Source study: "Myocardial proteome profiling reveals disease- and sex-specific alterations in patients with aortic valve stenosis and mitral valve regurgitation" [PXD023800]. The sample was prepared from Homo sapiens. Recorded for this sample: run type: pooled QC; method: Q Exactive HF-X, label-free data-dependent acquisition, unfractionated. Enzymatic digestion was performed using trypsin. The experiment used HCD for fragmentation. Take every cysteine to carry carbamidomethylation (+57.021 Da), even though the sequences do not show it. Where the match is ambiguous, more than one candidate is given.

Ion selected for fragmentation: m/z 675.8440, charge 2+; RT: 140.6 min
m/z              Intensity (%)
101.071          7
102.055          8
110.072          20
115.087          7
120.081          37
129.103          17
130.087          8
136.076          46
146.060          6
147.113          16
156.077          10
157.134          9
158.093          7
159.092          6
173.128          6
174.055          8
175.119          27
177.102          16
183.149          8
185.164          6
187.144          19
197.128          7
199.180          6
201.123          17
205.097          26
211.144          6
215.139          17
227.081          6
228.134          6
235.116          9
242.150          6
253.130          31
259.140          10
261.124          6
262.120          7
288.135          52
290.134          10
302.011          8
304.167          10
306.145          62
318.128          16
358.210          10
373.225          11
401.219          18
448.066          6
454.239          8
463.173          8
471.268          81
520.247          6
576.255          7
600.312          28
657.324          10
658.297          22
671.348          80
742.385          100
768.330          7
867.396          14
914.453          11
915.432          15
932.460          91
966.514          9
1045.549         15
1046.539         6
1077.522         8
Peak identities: y1 +R at 175.119, y5 at 471.268, y6 +E at 600.312, y7 +A at 671.348, y8 +A at 742.385, y9 +W(kyn) at 932.460, y10 +L at 1045.549, b2 +GF at 205.097, b3 +T at 306.145, y1-NH3 at 158.093, y5-NH3 at 454.239, y9-H2O at 914.453, y9-NH3 at 915.432, b3-H2O at 288.135, b4-H2O at 401.219, a2 at 177.102, internal TL-CO at 187.144, internal TL-H2O at 197.128, internal TL at 215.139, internal W(kyn)A at 262.120, internal LW(kyn) at 304.167, Imm-E at 102.055, Imm-F at 120.081, Imm-W at 159.092
Possible sequences:
1) GFTLW(kyn)AAEPGAAR (probable)
Calculated mass: 1349.6728 Da | Explained intensity: 63% | Source protein: Alpha-1-syntrophin (SNTA1, Q13424) | Location: 430-442 | Organism: Homo sapiens | Measured neutral mass: 1349.673 Da